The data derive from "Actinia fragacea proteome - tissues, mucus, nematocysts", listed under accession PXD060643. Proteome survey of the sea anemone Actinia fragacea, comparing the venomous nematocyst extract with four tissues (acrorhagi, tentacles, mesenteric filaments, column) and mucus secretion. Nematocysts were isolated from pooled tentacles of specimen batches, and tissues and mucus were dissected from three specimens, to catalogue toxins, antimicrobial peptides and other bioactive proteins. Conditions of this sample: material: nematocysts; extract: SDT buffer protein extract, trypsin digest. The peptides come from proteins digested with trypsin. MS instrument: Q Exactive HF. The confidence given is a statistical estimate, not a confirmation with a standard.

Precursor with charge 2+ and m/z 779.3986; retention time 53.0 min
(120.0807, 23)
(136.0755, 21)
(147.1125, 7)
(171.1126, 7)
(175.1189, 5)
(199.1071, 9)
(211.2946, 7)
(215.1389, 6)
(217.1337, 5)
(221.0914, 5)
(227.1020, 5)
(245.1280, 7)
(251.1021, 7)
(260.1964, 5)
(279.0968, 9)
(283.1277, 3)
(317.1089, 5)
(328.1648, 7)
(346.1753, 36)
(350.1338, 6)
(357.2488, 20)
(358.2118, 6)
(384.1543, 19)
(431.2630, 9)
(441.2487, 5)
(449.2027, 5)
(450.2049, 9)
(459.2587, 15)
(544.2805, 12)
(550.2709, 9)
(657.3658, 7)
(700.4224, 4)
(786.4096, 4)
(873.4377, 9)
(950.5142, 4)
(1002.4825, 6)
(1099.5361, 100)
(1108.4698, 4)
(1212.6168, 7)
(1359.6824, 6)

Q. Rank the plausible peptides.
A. TPFLPESELPSNAR
Estimated confidence: 99%

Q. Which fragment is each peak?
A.
| m/z | ion |
|---|---|
| 175.1189 | y1 |
| 544.2805 | y5 |
| 657.3658 | y6 |
| 786.4096 | y7 |
| 873.4377 | y8 |
| 1002.4825 | y9 |
| 1099.5361 | y10 |
| 550.2709 | y10^2 |
| 1212.6168 | y11 |
| 1359.6824 | y12 |
| 199.1071 | b2 |
| 346.1753 | b3 |
| 459.2587 | b4 |
| 328.1648 | b3-H2O |
| 441.2487 | b4-H2O |
| 171.1126 | a2 |
| 431.2630 | a4 |
| 217.1337 | int. PF-CO |
| 227.1020 | int. PE |
| 245.1280 | int. PF |
| 358.2118 | int. PFL |
| 120.0807 | imm F |